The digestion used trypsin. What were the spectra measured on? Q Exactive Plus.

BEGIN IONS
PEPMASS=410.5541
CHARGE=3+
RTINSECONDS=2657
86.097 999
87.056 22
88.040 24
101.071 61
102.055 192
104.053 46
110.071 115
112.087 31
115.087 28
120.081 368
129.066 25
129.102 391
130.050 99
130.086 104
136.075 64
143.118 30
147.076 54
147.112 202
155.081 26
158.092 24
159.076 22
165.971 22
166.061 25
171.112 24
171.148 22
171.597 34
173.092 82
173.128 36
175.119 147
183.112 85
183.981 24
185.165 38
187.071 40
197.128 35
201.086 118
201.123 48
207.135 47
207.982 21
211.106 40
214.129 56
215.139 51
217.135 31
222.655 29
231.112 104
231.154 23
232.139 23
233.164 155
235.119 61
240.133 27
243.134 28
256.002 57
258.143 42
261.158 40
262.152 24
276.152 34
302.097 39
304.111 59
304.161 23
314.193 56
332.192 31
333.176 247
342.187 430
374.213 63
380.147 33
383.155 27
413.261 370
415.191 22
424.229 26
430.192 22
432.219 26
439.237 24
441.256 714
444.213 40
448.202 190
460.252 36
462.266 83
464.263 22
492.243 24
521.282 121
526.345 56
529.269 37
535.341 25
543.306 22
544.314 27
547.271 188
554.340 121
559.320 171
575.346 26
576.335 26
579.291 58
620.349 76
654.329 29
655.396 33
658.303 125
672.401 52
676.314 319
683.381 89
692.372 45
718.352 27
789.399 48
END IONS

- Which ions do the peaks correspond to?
  86.097: immonium L/I, 441.256: b4, 342.187: b3, 129.102: y1-H2O, 413.261: a4, 676.314: y6, 333.176: y3, 147.112: y1, 102.055: immonium E, 448.202: y4, 547.271: y5, 658.303: y6-H2O, 554.340: b5, 130.086: y1-NH3, 683.381: b6, 101.071: immonium Q, 214.129: b2, 526.345: a5, 314.193: a3, 215.139: int(LE-CO), 789.399: y7, 258.143: y2-H2O, 187.071: int(GE), 302.097: int(DGE), 276.152: y2, 171.597: b3++, 112.087: immonium R-NH3, 243.134: int(LE), 424.229: b4-NH3, 88.040: immonium D, 159.076: int(GE-CO), 430.192: y4-H2O

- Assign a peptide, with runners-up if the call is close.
  RGQVLEVDGEK (almost certain)